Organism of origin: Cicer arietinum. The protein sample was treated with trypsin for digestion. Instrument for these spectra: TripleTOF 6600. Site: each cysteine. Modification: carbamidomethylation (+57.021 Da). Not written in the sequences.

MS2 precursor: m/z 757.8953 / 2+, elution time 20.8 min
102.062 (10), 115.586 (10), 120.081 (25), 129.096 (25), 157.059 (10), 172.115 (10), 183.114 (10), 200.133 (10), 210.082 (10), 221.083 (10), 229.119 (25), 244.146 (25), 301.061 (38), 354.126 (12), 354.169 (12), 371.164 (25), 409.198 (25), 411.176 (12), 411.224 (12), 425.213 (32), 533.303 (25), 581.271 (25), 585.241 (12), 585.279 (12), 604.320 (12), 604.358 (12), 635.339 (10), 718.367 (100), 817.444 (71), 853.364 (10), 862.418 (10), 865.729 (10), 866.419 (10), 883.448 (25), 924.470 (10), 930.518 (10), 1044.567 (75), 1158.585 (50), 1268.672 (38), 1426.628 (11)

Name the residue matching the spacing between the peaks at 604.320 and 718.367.
Gap: 114.047 | Match: asparagine (N) | Residue mass: 114.043

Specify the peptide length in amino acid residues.
The peptide is 15 residues long.

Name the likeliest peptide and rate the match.
1. VEQNGGIVNAETGVK (firm)

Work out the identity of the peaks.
{"718.367": "y7", "1044.567": "y11", "817.444": "y8", "1268.672": "y13-18", "229.119": "b2", "533.303": "y5", "604.320": "y6", "930.518": "y9"}

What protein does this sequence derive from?
Chaperone protein ClpB1 (LOC101489671, A0A1S2YRA1), residues 864 to 878.

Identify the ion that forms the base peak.
At m/z 718.367 the ion is y7, which denotes the last 7 residues (NAETGVK), charge 1+.